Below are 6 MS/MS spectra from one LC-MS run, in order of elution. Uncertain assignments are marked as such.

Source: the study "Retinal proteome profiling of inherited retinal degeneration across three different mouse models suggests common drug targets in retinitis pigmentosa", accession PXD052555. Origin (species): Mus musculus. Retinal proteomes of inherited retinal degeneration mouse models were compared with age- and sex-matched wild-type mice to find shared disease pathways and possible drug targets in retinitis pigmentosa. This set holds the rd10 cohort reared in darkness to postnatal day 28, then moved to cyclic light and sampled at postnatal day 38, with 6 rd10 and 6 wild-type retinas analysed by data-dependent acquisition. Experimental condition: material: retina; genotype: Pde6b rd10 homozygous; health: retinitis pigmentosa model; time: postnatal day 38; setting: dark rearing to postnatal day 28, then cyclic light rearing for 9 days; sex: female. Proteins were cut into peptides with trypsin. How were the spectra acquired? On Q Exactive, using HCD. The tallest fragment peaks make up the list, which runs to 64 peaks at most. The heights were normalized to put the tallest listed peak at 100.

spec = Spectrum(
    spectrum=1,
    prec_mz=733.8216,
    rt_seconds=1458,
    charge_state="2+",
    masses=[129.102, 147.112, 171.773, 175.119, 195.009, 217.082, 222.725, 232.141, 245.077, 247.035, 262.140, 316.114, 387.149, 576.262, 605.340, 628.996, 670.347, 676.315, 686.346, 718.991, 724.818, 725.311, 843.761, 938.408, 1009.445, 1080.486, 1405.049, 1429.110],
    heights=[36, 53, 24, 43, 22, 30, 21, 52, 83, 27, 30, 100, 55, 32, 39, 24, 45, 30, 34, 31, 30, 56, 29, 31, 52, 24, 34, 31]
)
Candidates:
1) DEAAAATEPGAGAADK and a sodium ion in place of a proton (+21.982 Da), position not fixed by the fragments | 0.90
Organism: Mus musculus
Matched peaks: y1 (147.112), y2 (262.140), y8 (686.346), y10 (938.408), y11 (1009.445), y12 (1080.486), y13++ (576.262), y15++ (676.315), b2 (245.077), b3 (316.114), b4 (387.149), y1-H2O (129.102), a2 (217.082), prec-H2O++ (724.818), prec-NH3++ (725.311)

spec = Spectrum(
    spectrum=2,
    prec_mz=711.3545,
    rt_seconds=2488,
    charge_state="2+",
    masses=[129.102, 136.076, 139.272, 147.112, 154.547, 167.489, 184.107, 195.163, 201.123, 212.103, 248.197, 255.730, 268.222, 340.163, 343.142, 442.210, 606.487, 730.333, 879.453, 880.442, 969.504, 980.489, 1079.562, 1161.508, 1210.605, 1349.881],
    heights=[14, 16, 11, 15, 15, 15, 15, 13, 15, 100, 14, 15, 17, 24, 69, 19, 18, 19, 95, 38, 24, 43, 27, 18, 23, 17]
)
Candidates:
1) PNMVTPGHAC[Carbamidomethyl]PIK | 0.90
Organism: Mus musculus
Matched peaks: y1 (147.112), y8 (879.453), y9 (980.489), y10 (1079.562), y11 (1210.605), b2 (212.103), b3 (343.142), b4 (442.210), y1-H2O (129.102), a2 (184.107), int(VT) (201.123)

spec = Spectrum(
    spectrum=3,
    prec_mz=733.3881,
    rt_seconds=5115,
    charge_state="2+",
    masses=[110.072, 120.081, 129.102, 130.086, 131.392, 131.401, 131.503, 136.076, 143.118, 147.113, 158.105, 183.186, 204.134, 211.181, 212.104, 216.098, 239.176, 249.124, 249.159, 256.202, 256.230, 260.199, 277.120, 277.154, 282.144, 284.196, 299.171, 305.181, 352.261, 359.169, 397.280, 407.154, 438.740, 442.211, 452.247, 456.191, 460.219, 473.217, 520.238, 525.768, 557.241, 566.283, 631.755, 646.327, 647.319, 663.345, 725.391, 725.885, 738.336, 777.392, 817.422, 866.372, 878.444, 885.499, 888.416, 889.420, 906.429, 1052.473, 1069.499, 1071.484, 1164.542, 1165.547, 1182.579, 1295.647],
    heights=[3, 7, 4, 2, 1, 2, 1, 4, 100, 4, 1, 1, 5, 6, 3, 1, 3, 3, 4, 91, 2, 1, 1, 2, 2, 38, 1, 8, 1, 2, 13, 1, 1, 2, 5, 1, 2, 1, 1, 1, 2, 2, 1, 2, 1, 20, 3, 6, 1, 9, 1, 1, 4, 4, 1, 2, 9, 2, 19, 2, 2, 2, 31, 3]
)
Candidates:
1) [Carbamidomethyl]-IILYENPNFTGK | 0.70
Matched peaks: y1 (147.113), y2 (204.134), y3 (305.181), y4 (452.247), y6 (663.345), y7 (777.392), y8 (906.429), y9 (1069.499), y10 (1182.579), b2 (284.196), b3 (397.280), y1-H2O (129.102), y1-NH3 (130.086), y8-H2O (888.416), y9-NH3 (1052.473), y10-NH3 (1165.547), a1 (143.118), a2 (256.202), int(NP) (212.104), int(FT) (249.124), int(LY-CO) (249.159), int(LY) (277.154), int(PNF) (359.169), int(YEN) (407.154), int(PNFT) (460.219), int(NPNF) (473.217), int(LYEN) (520.238), imm. F (120.081), imm. Y (136.076)

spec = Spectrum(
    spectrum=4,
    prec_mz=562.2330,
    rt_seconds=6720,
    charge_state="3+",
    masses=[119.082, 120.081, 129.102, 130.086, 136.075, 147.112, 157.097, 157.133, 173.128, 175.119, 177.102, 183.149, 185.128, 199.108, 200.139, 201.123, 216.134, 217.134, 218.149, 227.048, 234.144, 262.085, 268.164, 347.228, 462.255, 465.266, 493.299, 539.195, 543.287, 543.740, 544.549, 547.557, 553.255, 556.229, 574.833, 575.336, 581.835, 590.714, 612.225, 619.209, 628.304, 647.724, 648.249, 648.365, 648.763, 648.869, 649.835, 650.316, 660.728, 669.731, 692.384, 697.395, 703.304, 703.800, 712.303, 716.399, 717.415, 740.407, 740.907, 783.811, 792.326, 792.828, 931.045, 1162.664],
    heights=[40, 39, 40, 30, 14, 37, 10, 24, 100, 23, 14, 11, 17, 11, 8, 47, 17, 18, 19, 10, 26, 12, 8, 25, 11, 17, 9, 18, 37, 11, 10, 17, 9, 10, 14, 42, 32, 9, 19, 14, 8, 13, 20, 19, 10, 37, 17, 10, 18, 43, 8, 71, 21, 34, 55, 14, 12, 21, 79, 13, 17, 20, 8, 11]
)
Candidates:
1) TC[Carbamidomethyl]GFDFSGALEDISK with a calcium ion in place of two protons (+37.947 Da); the site is not settled | 0.40
Matched peaks: y1 (147.112), y2 (234.144), y3 (347.228), y4 (462.255), y13++ (712.303), y14++ (792.326), b2 (262.085), y1-H2O (129.102), y1-NH3 (130.086), y2-H2O (216.134), y10-H2O++ (543.740), y13-H2O++ (703.304), y14-NH3++ (783.811), prec-H2O+++ (556.229), imm. F (120.081), y13-H2O++ isotope (703.800), y14++ isotope (792.828)

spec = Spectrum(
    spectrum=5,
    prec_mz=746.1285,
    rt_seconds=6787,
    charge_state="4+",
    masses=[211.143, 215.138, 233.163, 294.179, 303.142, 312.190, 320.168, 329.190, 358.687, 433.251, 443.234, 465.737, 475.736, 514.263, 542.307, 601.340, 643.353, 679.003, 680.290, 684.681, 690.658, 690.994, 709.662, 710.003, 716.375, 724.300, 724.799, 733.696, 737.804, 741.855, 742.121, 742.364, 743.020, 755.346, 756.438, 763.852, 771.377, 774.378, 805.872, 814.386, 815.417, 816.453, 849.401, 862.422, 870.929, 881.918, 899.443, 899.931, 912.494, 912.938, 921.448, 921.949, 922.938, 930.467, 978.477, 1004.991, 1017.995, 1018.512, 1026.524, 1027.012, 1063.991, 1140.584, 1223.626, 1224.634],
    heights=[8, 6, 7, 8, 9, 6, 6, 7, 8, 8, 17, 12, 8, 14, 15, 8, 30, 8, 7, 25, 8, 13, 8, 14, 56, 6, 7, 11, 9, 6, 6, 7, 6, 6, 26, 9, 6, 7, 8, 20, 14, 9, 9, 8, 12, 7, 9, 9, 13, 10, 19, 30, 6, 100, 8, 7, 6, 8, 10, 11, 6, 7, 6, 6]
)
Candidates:
1) YRIPADVDPLTITSSLSSDGVLTVNGPR plus a calcium ion in place of two protons (+37.947 Da), site not determined | 0.90
Organism: Mus musculus
Matched peaks: y3 (329.190), y4 (443.234), y5 (542.307), y6 (643.353), y7 (756.438), y15++ (763.852), y16++ (814.386), y17++ (870.929), y18++ (921.448), y20++ (1026.524), b2 (320.168), b3 (433.251), b5 (601.340), b6 (716.375), b6++ (358.687), b8 (930.467), b8++ (465.737), b9++ (514.263), b10 (1140.584), b15++ (815.417), b20++ (1063.991), y15-NH3++ (755.346), y16-NH3++ (805.872), y17-NH3++ (862.422), y18-NH3++ (912.938), y20-NH3++ (1017.995), b2-NH3 (303.142), b11-H2O (1223.626), b11-NH3 (1224.634), int(IP) (211.143), int(LT) (215.138), int(PLT-H2O) (294.179), int(PLT) (312.190), y18++ isotope (921.949)

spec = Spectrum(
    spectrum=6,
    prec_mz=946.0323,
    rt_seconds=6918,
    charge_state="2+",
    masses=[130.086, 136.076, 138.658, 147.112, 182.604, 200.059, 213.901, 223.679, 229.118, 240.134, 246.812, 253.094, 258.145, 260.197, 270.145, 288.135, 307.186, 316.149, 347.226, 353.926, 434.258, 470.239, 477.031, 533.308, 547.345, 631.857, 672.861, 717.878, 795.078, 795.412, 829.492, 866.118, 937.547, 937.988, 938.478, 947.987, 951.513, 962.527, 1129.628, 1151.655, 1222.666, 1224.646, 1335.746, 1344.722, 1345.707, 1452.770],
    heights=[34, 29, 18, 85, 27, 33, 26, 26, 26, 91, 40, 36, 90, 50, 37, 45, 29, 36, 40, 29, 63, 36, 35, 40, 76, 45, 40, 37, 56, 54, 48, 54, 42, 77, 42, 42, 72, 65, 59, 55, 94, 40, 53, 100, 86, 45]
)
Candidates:
1) ASVLGQLASLPGLDLSSLK and a sodium ion in place of a proton (+21.982 Da), position not fixed by the fragments | 0.90
Organism: Mus musculus
Matched peaks: y1 (147.112), y2 (260.197), y3 (347.226), y4 (434.258), y5 (547.345), y9 (951.513), y12 (1222.666), y13 (1335.746), b3 (258.145), b14 (1344.722), y1-NH3 (130.086), b3-H2O (240.134)